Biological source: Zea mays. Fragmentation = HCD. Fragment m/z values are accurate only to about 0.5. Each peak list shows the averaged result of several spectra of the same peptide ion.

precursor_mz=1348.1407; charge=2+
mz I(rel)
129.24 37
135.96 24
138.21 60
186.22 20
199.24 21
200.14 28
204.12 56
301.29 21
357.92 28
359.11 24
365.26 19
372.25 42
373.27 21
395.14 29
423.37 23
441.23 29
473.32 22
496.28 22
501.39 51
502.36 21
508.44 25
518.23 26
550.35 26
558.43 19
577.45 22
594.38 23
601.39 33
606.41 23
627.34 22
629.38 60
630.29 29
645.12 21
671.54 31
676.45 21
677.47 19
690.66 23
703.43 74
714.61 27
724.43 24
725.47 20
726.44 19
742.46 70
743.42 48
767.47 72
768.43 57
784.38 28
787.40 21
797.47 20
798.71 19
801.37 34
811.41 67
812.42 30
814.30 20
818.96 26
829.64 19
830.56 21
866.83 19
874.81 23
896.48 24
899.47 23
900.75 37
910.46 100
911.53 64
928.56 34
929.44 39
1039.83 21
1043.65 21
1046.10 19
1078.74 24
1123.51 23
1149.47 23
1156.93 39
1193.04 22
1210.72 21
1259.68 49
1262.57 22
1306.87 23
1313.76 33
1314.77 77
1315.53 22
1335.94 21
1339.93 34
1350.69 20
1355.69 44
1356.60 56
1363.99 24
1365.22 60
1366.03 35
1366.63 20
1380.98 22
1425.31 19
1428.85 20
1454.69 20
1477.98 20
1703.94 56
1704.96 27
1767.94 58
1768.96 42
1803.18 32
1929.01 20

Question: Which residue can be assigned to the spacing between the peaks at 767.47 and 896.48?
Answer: The observed gap, 129.01, agrees with the residue mass of glutamate (E), 129.04.

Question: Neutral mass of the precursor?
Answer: 2694.267 Da, obtained as 2 × (m/z − 1.00728).

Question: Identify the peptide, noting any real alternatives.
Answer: AYHEQLSVPEITNAVFEPSSMM(ox)AK
Chance of being right: 85%
Lower-ranked matches: AYHEQLSVPEITNAVFEPSSM(ox)MAK, 10%

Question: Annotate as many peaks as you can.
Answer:
* 365.26 = y(3)
* 496.28 = y(4)
* 767.47 = y(7)
* 896.48 = y(8)
* 1043.65 = y(9)
* 1428.85 = y(13)
* 1767.94 = y(16)
* 372.25 = b(3)
* 501.39 = b(4)
* 629.38 = b(5)
* 742.46 = b(6)
* 928.56 = b(8)
* 900.75 = b(16)++
* 1929.01 = b(17)
* 129.24 = y(1)-H2O
* 200.14 = y(2)-H2O
* 724.43 = b(6)-H2O
* 811.41 = b(7)-H2O
* 910.46 = b(8)-H2O
* 1350.69 = b(12)-H2O
* 473.32 = a(4)
* 601.39 = a(5)
* 502.36 = b(4) isotope
* 630.29 = b(5) isotope
* 812.42 = b(7)-H2O isotope
* 911.53 = b(8)-H2O isotope
* 1768.96 = y(16) isotope

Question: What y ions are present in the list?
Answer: y3, y4, y7, y8, y9, y13 and y16.

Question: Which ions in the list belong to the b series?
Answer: b3, b4, b5, b6, b8, b16 and b17.

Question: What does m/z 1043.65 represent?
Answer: m/z: 1043.65 | Ion: y(9) | Description: the last 9 residues (FEPSSMMAK), charge 1+

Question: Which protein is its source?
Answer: Tubulin alpha-5 chain (TUBA5, Q02245), residues 281 to 304; the same sequence is also encoded elsewhere (other genes: 1).